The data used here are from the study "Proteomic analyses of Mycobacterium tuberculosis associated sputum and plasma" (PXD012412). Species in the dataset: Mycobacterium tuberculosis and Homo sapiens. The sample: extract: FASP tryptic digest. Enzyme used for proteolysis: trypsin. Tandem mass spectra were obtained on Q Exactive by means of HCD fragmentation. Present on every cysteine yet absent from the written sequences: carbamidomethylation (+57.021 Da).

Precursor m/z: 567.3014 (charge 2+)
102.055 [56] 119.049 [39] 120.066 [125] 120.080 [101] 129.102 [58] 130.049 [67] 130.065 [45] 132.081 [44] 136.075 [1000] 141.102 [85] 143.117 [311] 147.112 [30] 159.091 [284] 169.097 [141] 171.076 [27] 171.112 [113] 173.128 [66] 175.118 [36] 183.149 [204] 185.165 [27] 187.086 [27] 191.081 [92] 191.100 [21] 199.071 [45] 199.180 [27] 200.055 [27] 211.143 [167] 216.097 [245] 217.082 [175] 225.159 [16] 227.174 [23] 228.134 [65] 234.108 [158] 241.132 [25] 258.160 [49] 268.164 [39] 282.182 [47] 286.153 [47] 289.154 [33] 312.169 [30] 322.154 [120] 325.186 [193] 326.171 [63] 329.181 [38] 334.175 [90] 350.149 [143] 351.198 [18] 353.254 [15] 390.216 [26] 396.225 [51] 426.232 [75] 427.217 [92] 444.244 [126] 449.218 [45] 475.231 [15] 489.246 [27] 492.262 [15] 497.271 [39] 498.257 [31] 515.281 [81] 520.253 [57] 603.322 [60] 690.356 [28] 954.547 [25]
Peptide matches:
  GLYWVAPLNT 0.99
Elemental formula: C55H80N12O14; Mass error: -3.0 ppm; Bonds covered: 7 of 9; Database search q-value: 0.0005; Precursor neutral mass: 1132.588 Da; Cleavage: one end was not made by the enzyme
Ions assigned: 136.075 Y immonium, 143.117 a2, 159.091 W immonium, 216.097 y2-H2O, 183.149 internal PL-CO, 325.186 internal PLN, 217.082 y2-NH3, 211.143 internal PL, 234.108 y2, 350.149 internal YW, 169.097 internal AP, 444.244 y4, 120.066 y1, 322.154 internal YW-CO, 171.112 b2, 427.217 y4-NH3, 334.175 b3, 141.102 internal AP-CO, 515.281 y5, 426.232 y4-H2O, 228.134 internal LN, 520.253 b4, 102.055 y1-H2O, 396.225 internal APLN, 258.160 internal WV-CO, 282.182 internal APL, 286.153 internal WV, 449.218 internal YWV, 497.271 y5-H2O, 268.164 internal VAP, 329.181 y3-H2O, 498.257 y5-NH3, 690.356 b6, 492.262 a4